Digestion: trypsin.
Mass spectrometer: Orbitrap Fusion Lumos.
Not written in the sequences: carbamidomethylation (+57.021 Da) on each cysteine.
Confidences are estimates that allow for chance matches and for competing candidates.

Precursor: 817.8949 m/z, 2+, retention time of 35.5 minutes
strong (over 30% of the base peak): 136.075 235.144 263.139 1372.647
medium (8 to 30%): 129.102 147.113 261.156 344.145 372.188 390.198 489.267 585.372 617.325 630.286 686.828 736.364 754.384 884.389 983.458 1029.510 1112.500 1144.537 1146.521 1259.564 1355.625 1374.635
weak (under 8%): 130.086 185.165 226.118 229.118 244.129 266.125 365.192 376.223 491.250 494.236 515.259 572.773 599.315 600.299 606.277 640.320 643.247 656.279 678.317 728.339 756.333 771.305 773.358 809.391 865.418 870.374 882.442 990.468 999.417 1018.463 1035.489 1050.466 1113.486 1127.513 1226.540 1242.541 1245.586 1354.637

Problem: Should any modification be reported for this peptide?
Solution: No modifications to list.

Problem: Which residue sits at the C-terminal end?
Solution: K (lysine).

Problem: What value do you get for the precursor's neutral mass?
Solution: (m/z − 1.00728) × 2 = 1633.775 Da.

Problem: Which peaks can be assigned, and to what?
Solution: 129.102 -> y(1)-H2O+, 130.086 -> y(1)-NH3+, 136.075 -> imm. Y, 147.113 -> y(1)+, 229.118 -> internal LD, 235.144 -> a(2)+, 244.129 -> y(2)-NH3+, 261.156 -> y(2)+, 263.139 -> b(2)+, 266.125 -> internal QH, 344.145 -> internal LDD, 365.192 -> internal HQV, 372.188 -> y(3)-H2O+, 376.223 -> b(3)+, 390.198 -> y(3)+, 489.267 -> y(4)+, 491.250 -> b(4)+, 494.236 -> internal HQVE, 515.259 -> y(8)++, 572.773 -> y(9)++, 599.315 -> y(5)-H2O+, 600.299 -> y(5)-NH3+, 606.277 -> b(5)+, 617.325 -> y(5)+, 630.286 -> y(10)++, 678.317 -> y(11)-NH3++, 686.828 -> y(11)++, 736.364 -> y(12)++, 754.384 -> y(6)+, 865.418 -> y(7)-NH3+, 882.442 -> y(7)+, 990.468 -> a(8)+, 1018.463 -> b(8)+, 1029.510 -> y(8)+, 1127.513 -> y(9)-NH3+, 1144.537 -> y(9)+, 1146.521 -> b(9)+, 1242.541 -> y(10)-NH3+, 1245.586 -> b(10)+, 1259.564 -> y(10)+, 1354.637 -> y(11)-H2O+, 1355.625 -> y(11)-NH3+, 1372.647 -> y(11)+, 1374.635 -> b(11)+

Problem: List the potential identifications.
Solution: YVLDDFQHQVENK (confident, 99%)

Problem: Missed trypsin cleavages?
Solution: Count: 0.

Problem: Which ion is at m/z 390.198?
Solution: The ion y(3)+ accounts for m/z 390.198: the last 3 residues (ENK), charge 1+.